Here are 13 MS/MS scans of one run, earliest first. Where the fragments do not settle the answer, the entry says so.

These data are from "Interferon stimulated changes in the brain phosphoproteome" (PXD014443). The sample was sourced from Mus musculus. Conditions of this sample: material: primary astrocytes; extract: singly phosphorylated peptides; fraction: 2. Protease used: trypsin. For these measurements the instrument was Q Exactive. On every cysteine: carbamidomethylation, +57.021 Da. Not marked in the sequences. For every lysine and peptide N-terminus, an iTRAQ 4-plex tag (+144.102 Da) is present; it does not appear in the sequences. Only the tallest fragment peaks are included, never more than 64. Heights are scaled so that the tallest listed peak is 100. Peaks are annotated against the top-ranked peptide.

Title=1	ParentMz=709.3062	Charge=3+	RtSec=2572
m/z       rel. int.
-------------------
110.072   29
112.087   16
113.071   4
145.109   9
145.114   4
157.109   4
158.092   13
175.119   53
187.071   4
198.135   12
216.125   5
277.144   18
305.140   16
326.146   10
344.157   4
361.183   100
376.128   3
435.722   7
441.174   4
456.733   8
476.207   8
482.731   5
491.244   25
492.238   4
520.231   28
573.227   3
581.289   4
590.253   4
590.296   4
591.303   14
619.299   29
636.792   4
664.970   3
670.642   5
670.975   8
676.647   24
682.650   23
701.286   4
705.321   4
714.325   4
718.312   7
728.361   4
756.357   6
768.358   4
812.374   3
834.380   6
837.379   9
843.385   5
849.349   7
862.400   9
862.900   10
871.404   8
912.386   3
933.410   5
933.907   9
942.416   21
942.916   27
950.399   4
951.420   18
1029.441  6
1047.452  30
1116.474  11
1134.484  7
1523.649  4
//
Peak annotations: y3 = 361.183, y1 = 175.119, y9 = 1047.452, H immonium = 110.072, b4 = 619.299, b3 = 520.231, b7-98^2 = 491.244, precursor-98^3 = 676.647, a1 = 277.144, b1 = 305.140, R-17 immonium = 112.087, a4 = 591.303, y1-17 = 158.092, y10-98 = 1116.474, y15-98^2 13C = 862.900, cleaved tag = 145.109, y15-98^2 = 862.400, b6^2 = 456.733, y4 = 476.207, y7 = 849.349, y6 = 718.312, b5 = 756.357, y9-18 = 1029.441, b13-98^2 = 834.380, y3-17 = 344.157, y1-18 = 157.109, y12-98^2 = 705.321, y8 = 950.399, y6-17 = 701.286, b9-98^2 = 590.296, y5 = 590.253, int GE = 187.071, y11-98^2 = 636.792, a3 = 492.238, a5 = 728.361, y5-17 = 573.227
Possible identities:
1. CTNVHRS[Phospho]PTMQNDGER | secure, 99%
Chemical formula: C77[13C]3H133N29[15N]O32PS2
Monoisotopic mass: 2124.8952 Da
Mass error: +0.7 ppm
Organism: Mus musculus

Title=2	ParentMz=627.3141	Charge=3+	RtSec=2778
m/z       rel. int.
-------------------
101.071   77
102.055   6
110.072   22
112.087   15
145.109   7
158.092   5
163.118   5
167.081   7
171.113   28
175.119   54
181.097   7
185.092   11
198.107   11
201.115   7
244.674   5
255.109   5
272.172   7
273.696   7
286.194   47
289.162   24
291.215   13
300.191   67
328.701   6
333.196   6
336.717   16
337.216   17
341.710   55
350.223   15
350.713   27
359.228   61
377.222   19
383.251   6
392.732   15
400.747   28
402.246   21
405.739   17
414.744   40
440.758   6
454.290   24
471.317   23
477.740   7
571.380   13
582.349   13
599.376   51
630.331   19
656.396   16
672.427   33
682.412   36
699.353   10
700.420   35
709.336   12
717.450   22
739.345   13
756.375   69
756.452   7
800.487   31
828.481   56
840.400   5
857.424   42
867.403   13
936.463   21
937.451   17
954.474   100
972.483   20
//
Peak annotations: y9-98 = 954.474, Q immonium = 101.071, y7-98 = 756.375, b4^2 = 300.191, b6 = 828.481, b5-18^2 = 341.710, y1 = 175.119, b4 = 599.376, y8-98 = 857.424, b6^2 = 414.744, b5-18 = 682.412, b5 = 700.420, a5 = 672.427, a6 = 800.487, int VA = 171.113, b5^2 = 350.713, b3-17 = 454.290, y2 = 289.162, b3 = 471.317, y3 = 402.246, y5 = 630.331, b6-18^2 = 405.739, R-17 immonium = 112.087, b4-17 = 582.349, a4 = 571.380, y6-98 = 699.353, y9-98^2 = 477.740, cleaved tag = 145.109, b2-17 = 383.251, y1-17 = 158.092
Possible identities:
1. RVAQTQPTGS[Phospho]NNINR | secure, 99%
Chemical formula: C70[13C]3H127N27[15N]O28P
Monoisotopic mass: 1878.9183 Da
Mass error: +1.1 ppm
Organism: Mus musculus

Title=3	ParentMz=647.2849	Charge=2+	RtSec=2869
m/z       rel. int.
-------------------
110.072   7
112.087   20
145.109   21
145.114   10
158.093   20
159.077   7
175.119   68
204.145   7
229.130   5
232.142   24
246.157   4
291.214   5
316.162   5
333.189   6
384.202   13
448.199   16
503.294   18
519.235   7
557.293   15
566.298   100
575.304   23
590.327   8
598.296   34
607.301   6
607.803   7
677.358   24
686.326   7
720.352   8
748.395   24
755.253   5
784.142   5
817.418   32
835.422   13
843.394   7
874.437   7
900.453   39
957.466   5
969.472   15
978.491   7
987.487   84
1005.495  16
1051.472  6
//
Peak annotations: y1 = 175.119, precursor-98^2 = 598.296, y9-98 = 817.418, y8 = 748.395, b1 = 232.142, y7 = 677.358, cleaved tag = 145.109, R-17 immonium = 112.087, y1-17 = 158.093, y5 = 503.294, b3-98 = 448.199, y6 = 590.327, a1 = 204.145, b4-98 = 519.235, y3 = 333.189, y3-17 = 316.162, y2-17 = 229.130, y2 = 246.157
Possible identities:
1. SM[Oxidation]S[Phospho]ASSGLSAR | secure, 98%
Chemical formula: C44[13C]3H85N15[15N]O22PS
Monoisotopic mass: 1292.5554 Da
Mass error: -0.1 ppm
Organism: Mus musculus

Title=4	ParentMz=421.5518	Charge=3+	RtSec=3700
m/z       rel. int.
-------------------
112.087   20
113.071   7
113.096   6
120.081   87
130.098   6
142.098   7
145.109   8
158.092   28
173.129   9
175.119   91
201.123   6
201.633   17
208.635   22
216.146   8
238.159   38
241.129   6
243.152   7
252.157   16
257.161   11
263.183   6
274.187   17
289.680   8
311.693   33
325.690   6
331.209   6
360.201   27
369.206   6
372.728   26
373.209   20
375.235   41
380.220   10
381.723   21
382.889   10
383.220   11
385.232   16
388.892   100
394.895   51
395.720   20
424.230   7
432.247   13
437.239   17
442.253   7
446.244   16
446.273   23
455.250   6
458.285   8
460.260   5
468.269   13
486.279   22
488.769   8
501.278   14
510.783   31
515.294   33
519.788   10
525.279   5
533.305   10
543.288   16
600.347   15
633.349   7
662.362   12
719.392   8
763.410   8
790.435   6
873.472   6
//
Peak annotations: precursor-98^3 = 388.892, y1 = 175.119, F immonium = 120.081, y3 = 375.235, y5-98 = 515.294, y1-17 = 158.092, b5-98^2 = 360.201, y4 = 446.273, b3-17 = 486.279, R-17 immonium = 112.087, b6-98^2 = 395.720, b2^2 = 201.633, y2 = 274.187, b3^2 = 252.157, b7-98^2 = 446.244, b2-17 = 385.232, y6-98 = 662.362, y2-17 = 257.161, int TV-28 = 173.129, y7-98 = 763.410, cleaved tag = 145.109, b5-98 = 719.392, b3-18^2 = 243.152, b4-17 = 633.349, int TV = 201.123, b6-98 = 790.435, b4^2 = 325.690, y8-98^2 = 460.260
Possible identities:
1. TRTFS[Phospho]ATVR | secure, 99%
Chemical formula: C48[13C]3H88N16[15N]O18P
Monoisotopic mass: 1261.6302 Da
Mass error: +2.7 ppm
Organism: Mus musculus

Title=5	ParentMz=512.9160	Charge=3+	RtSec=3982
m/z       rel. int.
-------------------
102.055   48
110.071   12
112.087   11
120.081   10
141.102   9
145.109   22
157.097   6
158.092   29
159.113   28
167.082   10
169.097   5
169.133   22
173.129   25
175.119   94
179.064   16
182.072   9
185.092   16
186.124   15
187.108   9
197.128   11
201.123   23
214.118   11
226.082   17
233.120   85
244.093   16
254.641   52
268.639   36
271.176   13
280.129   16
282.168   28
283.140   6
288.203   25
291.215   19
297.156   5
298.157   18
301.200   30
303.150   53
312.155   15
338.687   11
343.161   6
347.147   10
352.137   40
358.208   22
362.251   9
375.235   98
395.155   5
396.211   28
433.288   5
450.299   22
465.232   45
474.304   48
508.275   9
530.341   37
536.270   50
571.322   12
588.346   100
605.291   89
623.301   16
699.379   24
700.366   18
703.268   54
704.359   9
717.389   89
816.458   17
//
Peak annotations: y5 = 588.346, y3 = 375.235, y1 = 175.119, y6 = 717.389, b3-98^2 = 233.120, b5-18 = 703.268, b4-98 = 536.270, E immonium = 102.055, y4 = 474.304, b3-98 = 465.232, b5-18^2 = 352.137, b4-98^2 = 268.639, y1-17 = 158.092, int SV-28 = 159.113, b2 = 396.211, b1 = 282.168, int SL-28 = 173.129, y2 = 288.203, y6-18 = 699.379, int SL = 201.123, y3-17 = 358.208, cleaved tag = 145.109, y6-17 = 700.366, int EN-18 = 226.082, y7 = 816.458, int EN = 244.093, b5-98 = 623.301, b5-98^2 = 312.155, int NV-28 = 186.124, y2-17 = 271.176, y5-17 = 571.322, H immonium = 110.071, int NV = 214.118, R-17 immonium = 112.087, int SV = 187.108, int VEN = 343.161, int SV-18 = 169.097
Possible identities:
1. HNS[Phospho]ASVENVSLR | secure, 99%
Chemical formula: C57[13C]3H102N20[15N]O24P
Monoisotopic mass: 1535.7215 Da
Mass error: +3.0 ppm
Organism: Mus musculus

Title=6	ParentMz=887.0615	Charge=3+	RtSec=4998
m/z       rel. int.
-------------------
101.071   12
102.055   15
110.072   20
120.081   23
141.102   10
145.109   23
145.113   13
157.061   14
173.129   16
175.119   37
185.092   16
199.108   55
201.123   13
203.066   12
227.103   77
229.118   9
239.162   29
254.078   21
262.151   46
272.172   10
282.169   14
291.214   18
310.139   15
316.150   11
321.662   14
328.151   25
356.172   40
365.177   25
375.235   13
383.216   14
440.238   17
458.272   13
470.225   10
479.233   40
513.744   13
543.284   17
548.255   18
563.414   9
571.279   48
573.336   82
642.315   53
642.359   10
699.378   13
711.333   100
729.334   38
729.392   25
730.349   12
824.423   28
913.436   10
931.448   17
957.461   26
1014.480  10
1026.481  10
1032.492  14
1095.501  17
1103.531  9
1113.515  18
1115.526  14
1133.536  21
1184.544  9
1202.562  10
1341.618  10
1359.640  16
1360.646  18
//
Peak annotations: b6-18 = 711.333, y5 = 573.336, int PE = 227.103, int PT = 199.108, b5 = 642.315, b4 = 571.279, y2 = 262.151, b6-18^2 = 356.172, b8^2 = 479.233, y1 = 175.119, b7-18 = 824.423, b8 = 957.461, b6^2 = 365.177, y7-98 = 729.392, int PET = 328.151, cleaved tag = 145.109, y11-98 = 1133.536, H immonium = 110.072, y13-98 13C = 1360.646, b10-18 = 1113.515, a4 = 543.284, y9-98 = 931.448, b3 = 440.238, y13-98 = 1359.640, int SI-28 = 173.129, E immonium = 102.055, int PET-18 = 310.139, y10-98 = 1032.492, b2 = 383.216, b5^2 = 321.662, b1 = 282.169, b9-18^2 = 513.744, int SI = 201.123, y3 = 375.235, y4-18 = 458.272, int DS = 203.066, int SID = 316.150, y6-98 = 642.359, b8-18^2 = 470.225, b9-18 = 1026.481, b11 = 1202.562, int ID = 229.118, b11-18 = 1184.544
Possible identities:
1. HTGMASIDSSAPETTSDSS[Phospho]PTLSR | probable, 90%
Chemical formula: C101[13C]3H172N30[15N]O46PS
Monoisotopic mass: 2658.1602 Da
Mass error: +0.9 ppm
Organism: Mus musculus

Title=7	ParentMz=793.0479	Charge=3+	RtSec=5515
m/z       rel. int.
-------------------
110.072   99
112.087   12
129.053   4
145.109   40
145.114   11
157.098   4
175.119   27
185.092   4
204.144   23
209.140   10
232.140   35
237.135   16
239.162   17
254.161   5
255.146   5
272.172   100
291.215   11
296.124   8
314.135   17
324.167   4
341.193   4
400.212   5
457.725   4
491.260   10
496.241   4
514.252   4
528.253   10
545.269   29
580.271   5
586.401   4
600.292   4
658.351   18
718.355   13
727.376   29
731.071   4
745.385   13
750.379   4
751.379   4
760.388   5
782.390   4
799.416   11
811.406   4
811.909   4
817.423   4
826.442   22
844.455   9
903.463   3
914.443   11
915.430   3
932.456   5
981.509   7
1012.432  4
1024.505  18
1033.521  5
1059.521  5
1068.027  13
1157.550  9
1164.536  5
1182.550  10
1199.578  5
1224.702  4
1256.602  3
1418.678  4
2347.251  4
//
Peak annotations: y2 = 272.172, H immonium = 110.072, cleaved tag = 145.109, b1 = 232.140, b6-18 = 727.376, b4 = 545.269, y1 = 175.119, a1 = 204.144, b7-18 = 826.442, y19-98^2 = 1024.505, b5 = 658.351, int PSE = 314.135, int VH = 237.135, y13-98^2 = 718.355, b6 = 745.385, R-17 immonium = 112.087, y8-98 = 914.443, y7-98 = 799.416, b8^2 = 491.260, int VH-28 = 209.140, b7 = 844.455, int PSE-18 = 296.124, b8 = 981.509, y2-18 = 254.161, precursor-98^3 = 760.388, y7-98^2 = 400.212, y2-17 = 255.146, y11-98 = 1199.578, b14-18^2 = 782.390, y15-98^2 13C = 811.909, y3-98 = 341.193, int PSEIS = 514.252, int SVH = 324.167, y8 = 1012.432, int VG = 157.098, y15-98^2 = 811.406, y11-98^2 = 600.292, int PS = 185.092, y8-98^2 = 457.725
Possible identities:
1. SPSEISVHVGIDDTSRNS[Phospho]PR | probable, 95%
Chemical formula: C92[13C]3H158N30[15N]O38P
Monoisotopic mass: 2376.1193 Da
Mass error: +1.1 ppm
Organism: Mus musculus

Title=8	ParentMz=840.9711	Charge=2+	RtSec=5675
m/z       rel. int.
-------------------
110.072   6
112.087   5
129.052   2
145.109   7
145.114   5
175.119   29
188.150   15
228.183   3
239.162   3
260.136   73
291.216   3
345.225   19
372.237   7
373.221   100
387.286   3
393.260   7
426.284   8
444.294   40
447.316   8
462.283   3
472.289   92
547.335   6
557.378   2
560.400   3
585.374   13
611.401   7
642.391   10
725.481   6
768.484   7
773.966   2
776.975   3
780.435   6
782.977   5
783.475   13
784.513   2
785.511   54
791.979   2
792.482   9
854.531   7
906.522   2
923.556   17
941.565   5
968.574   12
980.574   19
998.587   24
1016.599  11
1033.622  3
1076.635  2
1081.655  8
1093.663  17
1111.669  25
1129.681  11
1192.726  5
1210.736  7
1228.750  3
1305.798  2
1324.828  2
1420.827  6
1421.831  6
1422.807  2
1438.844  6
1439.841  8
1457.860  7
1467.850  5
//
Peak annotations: b2 = 373.221, b3 = 472.289, b1 = 260.136, y5 = 785.511, a3 = 444.294, y1 = 175.119, y9-98 = 1111.669, y8-98 = 998.587, a2 = 345.225, b4 = 585.374, b5 = 642.391, y2 = 447.316, cleaved tag = 145.109, y5-17 = 768.484, int PQLK = 611.401, y6-98 = 854.531, y10-98 = 1210.736, y7-98 = 941.565, R-17 immonium = 112.087, y3 = 560.400, a4 = 557.378, precursor-98^2 = 791.979
Possible identities:
1. DLVLGSS[Phospho]PQLKR | probable, 95%
Chemical formula: C65[13C]6H126N19[15N]2O23P
Monoisotopic mass: 1679.9215 Da
Mass error: +3.7 ppm
Organism: Mus musculus

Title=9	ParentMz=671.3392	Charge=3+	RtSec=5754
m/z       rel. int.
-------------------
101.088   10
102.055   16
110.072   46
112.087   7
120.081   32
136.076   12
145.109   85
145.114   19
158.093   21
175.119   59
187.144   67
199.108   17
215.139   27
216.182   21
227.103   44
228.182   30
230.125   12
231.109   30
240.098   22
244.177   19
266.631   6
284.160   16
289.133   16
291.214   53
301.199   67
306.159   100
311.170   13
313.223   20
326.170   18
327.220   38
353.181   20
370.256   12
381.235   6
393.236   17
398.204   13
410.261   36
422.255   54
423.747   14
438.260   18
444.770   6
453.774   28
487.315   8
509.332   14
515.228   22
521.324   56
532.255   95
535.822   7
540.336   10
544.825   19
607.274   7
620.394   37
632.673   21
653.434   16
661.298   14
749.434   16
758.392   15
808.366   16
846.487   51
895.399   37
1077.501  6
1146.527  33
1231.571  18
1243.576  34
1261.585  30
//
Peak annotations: y2 = 306.159, y4 = 532.255, cleaved tag = 145.109, y1 = 175.119, H immonium = 110.072, b3^2 = 327.220, y7 = 895.399, b5-98^2 = 410.261, F immonium = 120.081, y11-98 = 1261.585, b6-98^2 = 453.774, y4-17 = 515.228, a1 = 216.182, y1-17 = 158.093, b1 = 244.177, E immonium = 102.055, y6 = 808.366, b3 = 653.434, y2-17 = 289.133, y5 = 661.298, R-17 immonium = 112.087, y4^2 = 266.631, b2 = 381.235, y9-18 = 1077.501
Possible identities:
1. VHKPS[Phospho]SLSFEPEMR | favoured, 65%
2. VHKPSS[Phospho]LSFEPEMR | outside chance, 35%
Positional isomers that this scan does not fully resolve.
Organism: Mus musculus

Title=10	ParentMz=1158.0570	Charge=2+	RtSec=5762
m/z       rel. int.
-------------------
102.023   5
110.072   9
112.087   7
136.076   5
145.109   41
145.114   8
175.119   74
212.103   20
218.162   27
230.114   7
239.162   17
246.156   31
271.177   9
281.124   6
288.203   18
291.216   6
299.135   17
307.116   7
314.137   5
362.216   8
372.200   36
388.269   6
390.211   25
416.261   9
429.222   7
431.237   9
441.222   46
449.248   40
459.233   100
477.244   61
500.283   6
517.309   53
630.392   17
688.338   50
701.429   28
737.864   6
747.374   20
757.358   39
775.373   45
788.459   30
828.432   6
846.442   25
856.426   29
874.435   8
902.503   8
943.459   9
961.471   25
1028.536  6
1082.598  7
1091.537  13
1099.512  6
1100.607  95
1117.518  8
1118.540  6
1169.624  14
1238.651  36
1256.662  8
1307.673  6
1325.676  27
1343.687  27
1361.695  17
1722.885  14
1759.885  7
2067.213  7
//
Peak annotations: b4-18 = 459.233, y10 = 1100.607, y1 = 175.119, b4 = 477.244, y4 = 517.309, b6 = 688.338, b7 = 775.373, cleaved tag = 145.109, a4 = 449.248, b7-18 = 757.358, b3-18 = 372.200, b1 = 246.156, y7 = 788.459, b8-18 = 856.426, y6 = 701.429, y13-98 = 1343.687, a1 = 218.162, b3 = 390.211, a8 = 846.442, b9 = 961.471, int PN = 212.103, a7 = 747.374, y2 = 288.203, y5 = 630.392, int SPN = 299.135, y11-98 = 1169.624, y2-17 = 271.177, b9-18 = 943.459, y3 = 416.261, b11-98 = 1117.518, a3 = 362.216, y12-98 = 1256.662, b8 = 874.435, y8 = 902.503, R-17 immonium = 112.087, y10-18 = 1082.598, int TQ = 230.114, y4-17 = 500.283, int SPN-18 = 281.124
Possible identities:
1. TGSSPNSVSSS[Phospho]PTNSAITQLR | probable, 95%
Chemical formula: C88[13C]3H156N28[15N]O39P
Monoisotopic mass: 2314.0924 Da
Mass error: +3.0 ppm
Organism: Mus musculus

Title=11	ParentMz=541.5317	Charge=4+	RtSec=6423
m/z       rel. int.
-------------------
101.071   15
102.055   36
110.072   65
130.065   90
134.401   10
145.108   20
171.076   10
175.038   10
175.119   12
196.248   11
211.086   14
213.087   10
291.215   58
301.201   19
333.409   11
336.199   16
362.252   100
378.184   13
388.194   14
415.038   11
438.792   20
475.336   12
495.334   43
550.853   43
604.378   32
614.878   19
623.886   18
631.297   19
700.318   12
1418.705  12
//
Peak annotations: y2 = 362.252, y1 = 291.215, y7-17^2 = 550.853, y6^2 = 495.334, E immonium = 102.055, y4 = 604.378, y5^2 = 438.792, cleaved tag = 145.108, y8-18^2 = 614.878, b5-98 = 631.297, y8^2 = 623.886, Q immonium = 101.071, b3-98 = 388.194, y3 = 475.336
Possible identities:
1. SS[Phospho]SWGSTEQLKEIAK | uncertain, 40%
2. SSS[Phospho]WGSTEQLKEIAK | outside chance, 35%
3. S[Phospho]SSWGSTEQLKEIAK | outside chance, 20%
Positional isomers that this scan does not fully resolve.
Organism: Mus musculus

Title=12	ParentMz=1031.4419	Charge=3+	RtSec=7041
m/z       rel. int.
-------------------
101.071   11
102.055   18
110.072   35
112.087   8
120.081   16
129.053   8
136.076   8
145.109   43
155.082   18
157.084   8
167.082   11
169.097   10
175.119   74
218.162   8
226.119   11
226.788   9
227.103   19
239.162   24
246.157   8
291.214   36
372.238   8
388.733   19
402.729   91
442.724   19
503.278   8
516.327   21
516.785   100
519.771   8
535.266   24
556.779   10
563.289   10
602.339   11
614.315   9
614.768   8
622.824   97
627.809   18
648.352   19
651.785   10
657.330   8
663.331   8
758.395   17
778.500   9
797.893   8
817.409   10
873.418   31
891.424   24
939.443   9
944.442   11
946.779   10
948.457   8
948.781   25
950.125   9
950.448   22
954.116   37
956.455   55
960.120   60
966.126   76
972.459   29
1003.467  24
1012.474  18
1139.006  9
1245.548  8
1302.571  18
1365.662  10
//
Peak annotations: y9^2 = 516.785, y11^2 = 622.824, y7^2 = 402.729, y1 = 175.119, cleaved tag = 145.109, b7-98 = 873.418, y5 = 535.266, y6 = 648.352, E immonium = 102.055, b11-98 = 1302.571, y19-98^2 = 1012.474, b6-98 = 758.395, b4 = 602.339, b11-98^2 = 651.785, y11-17^2 = 614.315, b1 = 246.157, R-17 immonium = 112.087, y12-98^2 = 657.330, a1 = 218.162, b10-98 = 1245.548
Possible identities:
1. TEARSS[Phospho]DEENGPPSS[Phospho]PDLDRIAASMR | uncertain, 60%
2. TEARS[Phospho]SDEENGPPSS[Phospho]PDLDRIAASMR | outside chance, 30%
Positional isomers that this scan does not fully resolve.
Organism: Mus musculus

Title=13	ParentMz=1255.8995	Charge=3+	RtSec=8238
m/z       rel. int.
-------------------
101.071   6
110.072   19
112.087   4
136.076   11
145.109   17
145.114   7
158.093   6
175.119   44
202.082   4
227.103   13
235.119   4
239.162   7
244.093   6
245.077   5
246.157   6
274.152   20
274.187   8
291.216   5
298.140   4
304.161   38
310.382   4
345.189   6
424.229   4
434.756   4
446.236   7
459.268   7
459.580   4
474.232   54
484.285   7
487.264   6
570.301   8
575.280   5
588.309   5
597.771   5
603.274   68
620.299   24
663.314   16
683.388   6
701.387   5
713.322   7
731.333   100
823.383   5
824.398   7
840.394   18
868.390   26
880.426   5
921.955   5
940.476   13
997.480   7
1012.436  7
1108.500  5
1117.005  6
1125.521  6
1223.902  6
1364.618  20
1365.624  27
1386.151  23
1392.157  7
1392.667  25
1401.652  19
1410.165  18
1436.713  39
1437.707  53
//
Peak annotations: b5 = 731.333, b4 = 603.274, b3 = 474.232, y12 13C = 1437.707, y1 = 175.119, y12 = 1436.713, y2 = 304.161, b6 = 868.390, b1 = 274.152, H immonium = 110.072, a6 = 840.394, cleaved tag = 145.109, y5 = 663.314, int PE = 227.103, Y immonium = 136.076, y8 = 1012.436, a3 = 446.236, b5-18 = 713.322, y1-17 = 158.093, a1 = 246.157, b2 = 345.189, y9 = 1125.521, Q immonium = 101.071, int ED = 245.077, a4 = 575.280, y9-17 = 1108.500, int HP = 235.119, R-17 immonium = 112.087, int PEA = 298.140
Possible identities:
1. EAEEQHPEAVNWEDRPST[Phospho]PTILGYEVMEER | favoured, 70%
2. EAEEQHPEAVNWEDRPS[Phospho]TPTILGYEVMEER | outside chance, 15%
Positional isomers that this scan does not fully resolve.
Organism: Mus musculus